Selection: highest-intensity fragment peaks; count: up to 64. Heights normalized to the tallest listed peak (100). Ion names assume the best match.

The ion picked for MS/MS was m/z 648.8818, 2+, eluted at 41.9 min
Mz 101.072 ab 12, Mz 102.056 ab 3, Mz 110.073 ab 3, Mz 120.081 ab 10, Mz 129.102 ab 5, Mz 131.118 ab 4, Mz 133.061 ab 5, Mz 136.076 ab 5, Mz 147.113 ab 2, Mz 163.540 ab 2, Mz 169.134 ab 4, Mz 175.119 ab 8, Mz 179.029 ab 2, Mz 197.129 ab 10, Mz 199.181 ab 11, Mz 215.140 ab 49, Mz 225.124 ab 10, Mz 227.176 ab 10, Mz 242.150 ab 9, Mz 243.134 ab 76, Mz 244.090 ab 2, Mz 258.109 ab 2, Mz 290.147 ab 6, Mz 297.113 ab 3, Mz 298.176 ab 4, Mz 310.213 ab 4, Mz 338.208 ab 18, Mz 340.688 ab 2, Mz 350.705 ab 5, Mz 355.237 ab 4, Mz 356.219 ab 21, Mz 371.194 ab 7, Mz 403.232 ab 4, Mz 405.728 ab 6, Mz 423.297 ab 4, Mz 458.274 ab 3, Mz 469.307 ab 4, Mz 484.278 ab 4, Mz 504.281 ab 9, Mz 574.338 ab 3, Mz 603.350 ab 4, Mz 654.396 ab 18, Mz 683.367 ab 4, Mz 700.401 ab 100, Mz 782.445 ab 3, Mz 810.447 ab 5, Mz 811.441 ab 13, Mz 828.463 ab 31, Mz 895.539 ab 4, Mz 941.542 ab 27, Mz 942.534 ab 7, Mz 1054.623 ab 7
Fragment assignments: 700.401 y6, 243.134 b2, 215.140 a2, 828.463 y7, 941.542 y8, 356.219 b3, 338.208 b3-H2O, 811.441 y7-NH3, 101.072 imm(Q), 199.181 internal LL-CO, 197.129 internal PV, 225.124 b2-H2O, 227.176 internal LL, 242.150 internal LQ, 504.281 y4, 175.119 y1, 1054.623 y9, 290.147 y2, 405.728 y7-H2O++, 810.447 y7-H2O, 350.705 y6++, 469.307 b4, 683.367 y6-NH3, 603.350 y5, 169.134 internal PV-CO, 403.232 y3, 355.237 internal LLQ, 298.176 internal PVT, 102.056 a1
Likeliest peptide: ELLLQPVTIS(fo)R (90%)
Calculated monoisotopic mass: 1295.7449 Da
Precursor error: +3.2 ppm
Bond coverage: 9 of 10
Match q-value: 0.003
Source protein: Actin-related protein 2/3 complex subunit 4 (ARPC4, P59998)
Location: 45-55
Organism: Homo sapiens
Neutral mass: 1295.749 Da
Residues the ladder does not order: E1-L2

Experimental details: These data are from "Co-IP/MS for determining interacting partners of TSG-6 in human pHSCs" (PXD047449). This sample is of Homo sapiens origin. The sample: material: primary hepatic stellate cells; treatment: vehicle (PBS); time: 1 h; extract: anti-His tag co-immunoprecipitation. The protease here was trypsin. The peptide ions were fragmented by HCD; the mass spectrometer was Orbitrap Fusion.